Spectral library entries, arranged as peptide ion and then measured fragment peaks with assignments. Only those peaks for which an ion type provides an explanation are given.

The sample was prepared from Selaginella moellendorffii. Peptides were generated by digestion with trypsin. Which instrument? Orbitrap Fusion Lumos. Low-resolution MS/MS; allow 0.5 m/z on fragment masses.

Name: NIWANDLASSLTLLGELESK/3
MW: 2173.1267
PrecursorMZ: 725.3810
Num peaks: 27
363.26 6 y3
476.42 7 y4
584.59 10 b11-H2O^2
605.48 16 y5
635.21 30 b12-H2O^2
644.26 21 b12^2
662.55 100 y6
663.50 26 y6 13C
691.73 96 b13-H2O^2
700.77 16 b13^2
714.40 11 b6
757.28 50 b14^2
775.62 32 y7
776.72 12 y7 13C
785.82 15 b15^2
827.68 6 b7
850.12 13 b16^2
881.43 11 y17^2
888.72 11 y8
898.64 15 b8
906.92 32 b17^2
971.48 19 b18^2
974.46 64 y18^2
989.77 15 y9
990.76 7 y9 13C
1268.90 9 b12-H2O
1399.95 7 b13
Match probability: 0.99

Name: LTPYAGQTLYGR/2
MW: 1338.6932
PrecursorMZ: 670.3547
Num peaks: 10
546.46 3 b5
554.65 3 y10-H2O^2
563.58 100 y10^2
661.68 16 precursor-H2O^2
794.63 5 y7
795.72 3 y7 13C
865.65 3 y8
866.69 1 y8 13C
1125.80 7 y10
1126.78 3 y10 13C
Match probability: 0.99